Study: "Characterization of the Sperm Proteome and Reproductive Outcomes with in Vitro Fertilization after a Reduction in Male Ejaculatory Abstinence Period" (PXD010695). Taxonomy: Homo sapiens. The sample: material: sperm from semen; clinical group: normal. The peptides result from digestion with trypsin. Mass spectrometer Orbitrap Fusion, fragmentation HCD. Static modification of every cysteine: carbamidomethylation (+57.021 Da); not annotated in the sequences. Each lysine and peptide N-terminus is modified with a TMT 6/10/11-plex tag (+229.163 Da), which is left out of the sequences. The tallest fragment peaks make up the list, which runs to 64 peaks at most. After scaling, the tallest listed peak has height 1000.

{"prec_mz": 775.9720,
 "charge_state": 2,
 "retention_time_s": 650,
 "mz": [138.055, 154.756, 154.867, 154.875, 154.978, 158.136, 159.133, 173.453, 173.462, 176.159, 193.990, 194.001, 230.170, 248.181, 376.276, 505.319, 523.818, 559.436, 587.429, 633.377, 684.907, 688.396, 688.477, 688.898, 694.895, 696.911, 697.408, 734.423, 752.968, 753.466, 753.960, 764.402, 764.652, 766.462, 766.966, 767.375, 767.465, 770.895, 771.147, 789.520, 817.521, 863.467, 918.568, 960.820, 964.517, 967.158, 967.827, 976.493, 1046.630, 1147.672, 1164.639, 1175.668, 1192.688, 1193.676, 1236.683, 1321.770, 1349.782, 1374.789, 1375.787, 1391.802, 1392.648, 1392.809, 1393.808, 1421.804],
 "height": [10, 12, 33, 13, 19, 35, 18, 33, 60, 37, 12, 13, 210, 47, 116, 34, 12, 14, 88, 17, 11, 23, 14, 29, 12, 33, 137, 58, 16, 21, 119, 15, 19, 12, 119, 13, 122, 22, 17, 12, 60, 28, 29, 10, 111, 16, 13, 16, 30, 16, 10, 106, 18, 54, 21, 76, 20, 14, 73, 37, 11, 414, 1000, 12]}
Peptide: KTETQEK (99%)
Calculated mass: 1549.9284 Da
Error: +0.7 ppm
Share of listed intensity explained: 31%
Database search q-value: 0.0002
Order taken from the database: none
Fragment assignments: intact tag (230.170) | y1 (376.276) | y2 (505.319) | b5^2 (523.818) | a1 (559.436) | b1 (587.429) | y3 (633.377) | b2 (688.477) | y4 (734.423) | prec-18^2 (766.966) | prec-17^2 (767.465) | a3 (789.520) | b3 (817.521) | y5 (863.467) | b4 (918.568) | y6 (964.517) | b5 (1046.630) | a6 (1147.672) | b6 (1175.668)